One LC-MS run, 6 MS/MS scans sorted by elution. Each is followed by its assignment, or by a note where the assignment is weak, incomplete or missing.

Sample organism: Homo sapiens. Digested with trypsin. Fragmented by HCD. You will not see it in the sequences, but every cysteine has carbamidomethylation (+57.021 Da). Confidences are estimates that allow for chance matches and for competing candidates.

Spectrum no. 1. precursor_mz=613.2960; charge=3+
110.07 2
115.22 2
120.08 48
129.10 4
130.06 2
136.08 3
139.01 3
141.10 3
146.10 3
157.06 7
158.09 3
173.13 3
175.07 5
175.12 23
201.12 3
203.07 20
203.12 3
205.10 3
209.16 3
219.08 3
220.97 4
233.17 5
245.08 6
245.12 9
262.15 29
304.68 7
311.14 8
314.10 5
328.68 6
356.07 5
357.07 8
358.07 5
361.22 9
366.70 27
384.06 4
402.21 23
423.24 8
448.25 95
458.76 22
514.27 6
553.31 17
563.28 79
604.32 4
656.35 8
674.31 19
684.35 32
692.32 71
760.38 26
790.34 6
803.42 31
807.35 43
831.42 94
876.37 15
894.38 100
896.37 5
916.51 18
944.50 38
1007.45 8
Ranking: {"APLRDMFLSDEDSVSR": "99%"}
PTMs: none
Bonds covered: 11 of 15
Observed mass: 1836.866 Da
Peaks accounted for:
120.08 immonium F
141.10 a2
158.09 y1-NH3
173.13 internal-LS-CO
175.07 internal-SD-CO
175.12 y1
201.12 internal-LS
203.07 internal-SD
245.08 internal-DE
245.12 y2-NH3
262.15 y2
361.22 y3
448.25 y4
553.31 b5
563.28 y5
674.31 y6-H2O
684.35 b6
692.32 y6
760.38 internal-PLRDMF
803.42 a7
807.35 y7
831.42 b7
876.37 y8-H2O
894.38 y8
916.51 a8
944.50 b8

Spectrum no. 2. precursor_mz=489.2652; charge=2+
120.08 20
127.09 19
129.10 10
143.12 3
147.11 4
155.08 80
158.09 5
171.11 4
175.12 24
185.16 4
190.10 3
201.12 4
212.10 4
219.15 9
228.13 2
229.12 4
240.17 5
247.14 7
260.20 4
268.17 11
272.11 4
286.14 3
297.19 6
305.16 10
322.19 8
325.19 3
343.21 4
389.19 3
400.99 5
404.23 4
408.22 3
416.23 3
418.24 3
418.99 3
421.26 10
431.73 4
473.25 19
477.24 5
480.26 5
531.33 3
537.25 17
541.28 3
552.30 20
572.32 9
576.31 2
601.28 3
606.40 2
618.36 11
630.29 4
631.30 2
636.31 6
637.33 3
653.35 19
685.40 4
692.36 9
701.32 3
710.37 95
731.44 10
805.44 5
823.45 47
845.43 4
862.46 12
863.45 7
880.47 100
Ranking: {"PGLGTMVFR": "99%"}
PTMs: none
Bonds covered: 8 of 8
Observed mass: 976.516 Da
Peaks accounted for:
120.08 immonium F
127.09 a2
143.12 internal-GL-CO
155.08 b2
158.09 y1-NH3
171.11 internal-GL
175.12 y1
228.13 internal-GLG
240.17 a3
268.17 b3
297.19 a4
305.16 y2-NH3
322.19 y2
325.19 b4
389.19 internal-GTMV
404.23 y3-NH3
408.22 b5-H2O
421.26 y3
431.73 y8-H2O 2+
480.26 parent-H2O 2+
552.30 y4
636.31 y5-NH3
653.35 y5
692.36 y6-H2O
710.37 y6
805.44 y7-H2O
823.45 y7
862.46 y8-H2O
880.47 y8
Likely interfering peptide: VFISLVGSR [z=2] - b2 247.14, y4 418.24, y5 531.33, y6 618.36, y7 731.44

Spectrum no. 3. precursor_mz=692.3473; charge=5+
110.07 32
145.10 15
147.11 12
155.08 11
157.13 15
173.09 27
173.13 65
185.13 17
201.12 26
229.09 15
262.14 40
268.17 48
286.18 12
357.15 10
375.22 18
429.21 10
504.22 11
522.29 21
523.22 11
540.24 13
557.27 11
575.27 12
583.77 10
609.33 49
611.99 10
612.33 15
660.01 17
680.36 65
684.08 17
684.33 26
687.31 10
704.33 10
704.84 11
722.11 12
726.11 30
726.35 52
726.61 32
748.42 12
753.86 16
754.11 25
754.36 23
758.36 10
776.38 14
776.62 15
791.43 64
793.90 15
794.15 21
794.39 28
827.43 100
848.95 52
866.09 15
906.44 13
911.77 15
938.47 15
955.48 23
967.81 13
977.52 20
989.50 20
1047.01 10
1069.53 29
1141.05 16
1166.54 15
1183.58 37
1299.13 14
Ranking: {"ATLAAEPAHSEVSTDSGHDSLFTRPGLGTMVFR": "90%"}
PTMs: none
Bonds covered: 12 of 32
Observed mass: 3456.700 Da
Peaks accounted for:
110.07 immonium H
145.10 a2
155.08 b2-H2O
173.09 b2
268.17 b3-H2O
286.18 b3
557.27 internal-PGLGTM
609.33 y11-NH3 2+
611.99 y16 3+
612.33 y16 3+ M+1
660.01 y18 3+
791.43 y14 2+
848.95 y15 2+
866.09 y24 3+
911.77 y25 3+
967.81 y27 3+
977.52 y9
989.50 y18 2+
1047.01 y19 2+
1141.05 y21 2+

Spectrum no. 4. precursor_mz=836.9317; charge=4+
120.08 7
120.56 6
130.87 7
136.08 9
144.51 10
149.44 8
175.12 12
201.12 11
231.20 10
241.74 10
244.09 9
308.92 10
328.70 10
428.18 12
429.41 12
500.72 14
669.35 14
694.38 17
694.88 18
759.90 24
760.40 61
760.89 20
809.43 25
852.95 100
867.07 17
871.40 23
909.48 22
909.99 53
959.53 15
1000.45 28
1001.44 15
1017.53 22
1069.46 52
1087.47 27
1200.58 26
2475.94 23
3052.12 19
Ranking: {"[-17.0265]-QVDQGRGFESILDVLSVMYINAQLPREQR": "90%"}
PTMs: cyclisation to pyroglutamate on the N-terminus
Bonds covered: 10 of 28
Observed mass: 3343.698 Da
Peaks accounted for:
120.08 immonium F
136.08 immonium Y
175.12 y1
201.12 internal-SI
244.09 internal-DQ
500.72 b9 2+
694.38 y11 2+
694.88 y11 2+ M+1
759.90 y12 2+
809.43 y13 2+
852.95 y14 2+
871.40 b8
909.48 y15 2+
1000.45 b9
1069.46 b10-H2O
1087.47 b10
1200.58 b11

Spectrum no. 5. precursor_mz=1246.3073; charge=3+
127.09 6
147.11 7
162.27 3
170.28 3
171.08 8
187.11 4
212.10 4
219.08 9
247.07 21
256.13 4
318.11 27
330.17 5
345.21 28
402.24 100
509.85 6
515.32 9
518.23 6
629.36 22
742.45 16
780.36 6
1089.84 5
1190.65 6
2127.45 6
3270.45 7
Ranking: {"DMALSDVTEESEIISELVQTVSLGGNYLLNIGPTK isolated at M+1": "65%", "DMALSDVTEESEIISELVQTVSLGGN[+0.9840]YLLNIGPTK": "25%"}
A deamidated peptide is hard to tell from a heavier isotope of the unmodified one.
Observed mass: 3735.900 Da (M+1 peak)
Peaks accounted for under the best match:
147.11 y1
187.11 internal-VS
219.08 a2
247.07 b2
318.11 b3
330.17 internal-VTE
345.21 y3
402.24 y4
515.32 y5
518.23 b5
629.36 y6
742.45 y7

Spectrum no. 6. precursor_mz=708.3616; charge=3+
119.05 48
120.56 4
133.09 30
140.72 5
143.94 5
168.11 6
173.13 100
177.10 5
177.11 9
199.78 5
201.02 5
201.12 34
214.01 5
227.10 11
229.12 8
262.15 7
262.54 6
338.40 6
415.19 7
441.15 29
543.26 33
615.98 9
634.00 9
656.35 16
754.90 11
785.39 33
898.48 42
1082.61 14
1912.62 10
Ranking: {"SILDADPEAQALLEISGHSR isolated at M+1": "50%", "SILDADPEAQ[+0.9840]ALLEISGHSR": "40%"}
A deamidated peptide is hard to tell from a heavier isotope of the unmodified one.
Observed mass: 2122.063 Da (M+1 peak)
Peaks accounted for under the best match:
173.13 a2
201.12 b2
227.10 internal-PE
229.12 internal-LD
262.15 y2
415.19 internal-LDAD
543.26 y5
656.35 y6
785.39 y7
898.48 y8